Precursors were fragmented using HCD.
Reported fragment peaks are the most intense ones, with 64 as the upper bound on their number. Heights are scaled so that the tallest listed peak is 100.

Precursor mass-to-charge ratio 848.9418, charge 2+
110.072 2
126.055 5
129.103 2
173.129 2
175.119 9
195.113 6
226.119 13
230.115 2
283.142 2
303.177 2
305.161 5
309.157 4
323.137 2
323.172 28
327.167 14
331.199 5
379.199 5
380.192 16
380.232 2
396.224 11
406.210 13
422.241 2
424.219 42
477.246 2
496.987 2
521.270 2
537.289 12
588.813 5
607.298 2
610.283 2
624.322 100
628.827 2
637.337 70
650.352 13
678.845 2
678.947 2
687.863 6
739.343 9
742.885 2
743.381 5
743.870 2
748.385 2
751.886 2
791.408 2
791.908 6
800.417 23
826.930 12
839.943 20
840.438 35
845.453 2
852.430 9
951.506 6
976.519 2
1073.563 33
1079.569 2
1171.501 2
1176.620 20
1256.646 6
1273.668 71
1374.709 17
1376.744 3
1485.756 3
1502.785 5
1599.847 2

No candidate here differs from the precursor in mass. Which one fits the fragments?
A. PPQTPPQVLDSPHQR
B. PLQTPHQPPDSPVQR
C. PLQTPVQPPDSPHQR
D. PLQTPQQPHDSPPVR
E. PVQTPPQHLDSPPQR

The answer is PPQTPPQVLDSPHQR, option A.

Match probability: 99%
Explained peaks:
- 110.07: imm. H
- 175.12: y1
- 195.11: b2
- 226.12: internal-PQ
- 230.12: internal-QT
- 303.18: y2
- 305.16: b3-H2O
- 309.16: internal-PQT-H2O
- 323.17: b3
- 327.17: internal-PQT
- 396.22: a4
- 406.21: b4-H2O
- 422.24: internal-PPQV
- 424.22: b4
- 521.27: b5
- 537.29: y4
- 588.81: y10 2+
- 607.30: y5-NH3
- 624.32: y5
- 628.83: y11-NH3 2+
- 637.34: y11 2+
- 650.35: internal-PPQVLD
- 678.85: y12-H2O 2+
- 687.86: y12 2+
- 739.34: y6
- 742.89: y13-H2O 2+
- 743.38: y13-NH3 2+
- 751.89: y13 2+
- 791.41: y14-H2O 2+
- 791.91: y14-NH3 2+
- 800.42: y14 2+
- 839.94: precursor-H2O 2+
- 840.44: precursor-NH3 2+
- 845.45: b8
- 852.43: y7
- 951.51: y8
- 1073.56: b10
- 1079.57: y9
- 1176.62: y10
- 1256.65: y11-NH3
- 1273.67: y11
- 1374.71: y12
- 1485.76: y13-NH3
- 1502.79: y13
- 1599.85: y14